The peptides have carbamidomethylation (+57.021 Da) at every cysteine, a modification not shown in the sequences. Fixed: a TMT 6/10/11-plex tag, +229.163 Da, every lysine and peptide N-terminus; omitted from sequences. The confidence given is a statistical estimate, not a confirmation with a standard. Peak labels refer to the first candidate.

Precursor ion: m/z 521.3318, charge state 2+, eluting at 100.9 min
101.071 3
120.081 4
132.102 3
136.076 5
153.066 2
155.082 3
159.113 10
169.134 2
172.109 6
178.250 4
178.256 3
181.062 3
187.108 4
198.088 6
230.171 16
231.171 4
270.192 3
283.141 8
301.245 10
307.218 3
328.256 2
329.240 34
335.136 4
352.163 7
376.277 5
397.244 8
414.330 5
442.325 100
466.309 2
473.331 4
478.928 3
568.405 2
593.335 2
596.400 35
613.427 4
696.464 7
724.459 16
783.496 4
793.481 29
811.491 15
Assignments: {"442.325": "b2", "596.400": "b4", "329.240": "b1", "793.481": "b6-H2O", "724.459": "b5", "230.171": "intact tag", "811.491": "b6", "301.245": "a1", "159.113": "internal-SV-CO", "283.141": "internal-PGQ", "696.464": "a5", "414.330": "a2", "783.496": "a6", "231.171": "y2", "187.108": "internal-SV", "101.071": "imm Q", "155.082": "internal-PG", "132.102": "y1", "568.405": "a4"}
Match: VLPGQSVL
Reliability: 0.99
Modifications: only the fixed ones
Share of listed intensity explained: 79%
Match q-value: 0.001
Organism: Desulfitobacterium hafniense
Measured neutral mass: 1040.649 Da
Order taken from the database: P3-G4

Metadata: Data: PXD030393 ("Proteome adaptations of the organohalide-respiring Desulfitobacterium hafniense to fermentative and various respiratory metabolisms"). The analysed material came from Desulfitobacterium hafniense DCB-2. The sample: strain: DCB-2; material: cells; extract: OFF-Gel peptide fraction; fraction: 06. The proteins had been digested by trypsin. Instrument: Orbitrap Fusion Lumos; fragmentation: HCD.